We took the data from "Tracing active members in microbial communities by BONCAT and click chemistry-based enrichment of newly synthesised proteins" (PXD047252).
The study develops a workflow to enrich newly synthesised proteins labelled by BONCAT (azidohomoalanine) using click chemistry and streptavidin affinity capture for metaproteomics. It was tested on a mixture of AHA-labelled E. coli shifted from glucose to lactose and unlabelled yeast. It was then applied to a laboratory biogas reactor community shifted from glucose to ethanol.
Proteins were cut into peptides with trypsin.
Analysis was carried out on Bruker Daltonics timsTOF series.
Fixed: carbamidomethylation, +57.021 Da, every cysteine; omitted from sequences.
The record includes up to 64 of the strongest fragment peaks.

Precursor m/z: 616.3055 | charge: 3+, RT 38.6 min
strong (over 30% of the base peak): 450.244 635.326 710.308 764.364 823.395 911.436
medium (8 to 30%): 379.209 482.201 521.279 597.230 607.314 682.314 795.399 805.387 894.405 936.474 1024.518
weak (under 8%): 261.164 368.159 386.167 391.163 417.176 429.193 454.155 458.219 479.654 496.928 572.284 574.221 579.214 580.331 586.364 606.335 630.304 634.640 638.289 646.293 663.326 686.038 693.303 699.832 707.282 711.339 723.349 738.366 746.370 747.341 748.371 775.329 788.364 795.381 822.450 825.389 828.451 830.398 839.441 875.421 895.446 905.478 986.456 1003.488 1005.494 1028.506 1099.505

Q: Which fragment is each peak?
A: 379.209 is y3 +FGR; 450.244 is y4 +A; 521.279 is y5 +A; 635.326 is y6 +N; 764.364 is y7 +E; 911.436 is y8 +F; 1024.518 is y9 +I; 482.201 is b4; 597.230 is b5 +D; 710.308 is b6 +L; 823.395 is b7 +I; 936.474 is b8 +I; 746.370 is y7-H2O; 747.341 is y7-NH3; 894.405 is y8-NH3; 579.214 is b5-H2O; 805.387 is b7-H2O; 682.314 is a6; 795.399 is a7; 386.167 is ENAA internal; 391.163 is FEN internal

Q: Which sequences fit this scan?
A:
- TDHQDLIIFENAAFGR, 99%

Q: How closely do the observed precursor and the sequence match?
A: The theoretical m/z is 616.3076, which gives an error of -3.4 ppm.